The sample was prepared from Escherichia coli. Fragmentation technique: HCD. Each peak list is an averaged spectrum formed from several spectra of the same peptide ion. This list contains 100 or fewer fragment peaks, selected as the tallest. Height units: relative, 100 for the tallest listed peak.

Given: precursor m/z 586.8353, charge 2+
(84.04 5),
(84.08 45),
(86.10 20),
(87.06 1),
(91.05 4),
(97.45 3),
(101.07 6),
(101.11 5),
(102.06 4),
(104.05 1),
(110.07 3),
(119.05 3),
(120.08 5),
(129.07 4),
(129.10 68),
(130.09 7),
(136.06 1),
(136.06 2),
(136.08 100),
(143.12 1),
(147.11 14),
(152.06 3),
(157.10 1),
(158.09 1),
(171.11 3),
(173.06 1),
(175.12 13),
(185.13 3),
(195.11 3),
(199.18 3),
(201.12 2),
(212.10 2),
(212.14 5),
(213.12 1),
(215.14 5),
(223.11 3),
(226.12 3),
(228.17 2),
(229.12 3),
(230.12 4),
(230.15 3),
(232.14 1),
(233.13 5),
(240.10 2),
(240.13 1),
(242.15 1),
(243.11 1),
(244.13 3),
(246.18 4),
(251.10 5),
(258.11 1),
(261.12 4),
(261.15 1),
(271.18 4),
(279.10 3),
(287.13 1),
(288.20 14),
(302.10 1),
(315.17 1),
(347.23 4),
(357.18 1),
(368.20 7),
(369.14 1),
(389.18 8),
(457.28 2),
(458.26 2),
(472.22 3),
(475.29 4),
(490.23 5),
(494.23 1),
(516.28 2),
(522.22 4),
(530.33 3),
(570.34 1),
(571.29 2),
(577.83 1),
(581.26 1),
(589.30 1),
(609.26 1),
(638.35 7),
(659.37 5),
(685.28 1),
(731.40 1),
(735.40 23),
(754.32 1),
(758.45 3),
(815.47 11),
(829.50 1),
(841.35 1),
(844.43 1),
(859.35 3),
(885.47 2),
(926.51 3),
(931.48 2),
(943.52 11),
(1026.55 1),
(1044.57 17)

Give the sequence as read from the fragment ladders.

Precursor m/z = 586.8353, charge = 2+, neutral mass = 1171.656 Da.

y series, read from the C-terminus, starting from water plus a proton (19.018):
y1 175.12: +156.10 = R
y2 288.20: +113.08 = L/I
y4 530.33: +242.13 = perhaps E + L/I, or K + N (order unknown)
y5 659.37: +129.04 = E
y6 758.45: +99.08 = V
y7 815.47: +57.02 = G
y8 943.52: +128.05 = Q
y9 1044.57: +101.05 = T
The last y ion falls 128.09 short of MH+, which corresponds to K

From a start of one proton (1.007), the b ions read from the N-terminal end:
b2 230.15: +229.14 = perhaps K + T (order unknown)
b ion 885.47: +655.32 = an unresolved gap
Gap between the last b ion and the whole peptide (MH+, less water): 269.18 = perhaps L/I + R (order unknown)

Reading, N- to C-terminus: KTQGVE<242.13>LR (unresolved stretches are given as masses). Leu and Ile weigh the same, so both are written L.

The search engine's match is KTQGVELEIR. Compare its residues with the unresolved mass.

The gap of 242.13 is LE, calculated 242.127.
Whole peptide: calculated 1171.656 Da, measured 1171.656.

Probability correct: 99%
Fragment ions:
ion	m/z
y1	175.12
y2	288.20
y4	530.33
y5	659.37
y6	758.45
y7	815.47
y8	943.52
y9	1044.57
b2	230.15
b8	885.47
y1-NH3	158.09
y2-NH3	271.18
y8-NH3	926.51
y9-H2O	1026.55
b2-H2O	212.14
b2-NH3	213.12
a1	101.11
precursor-H2O 2+	577.83
internal TQG	287.13
immonium E-H2O	84.04
immonium K-NH3	84.08
immonium L/I	86.10
immonium Q	101.07
immonium E	102.06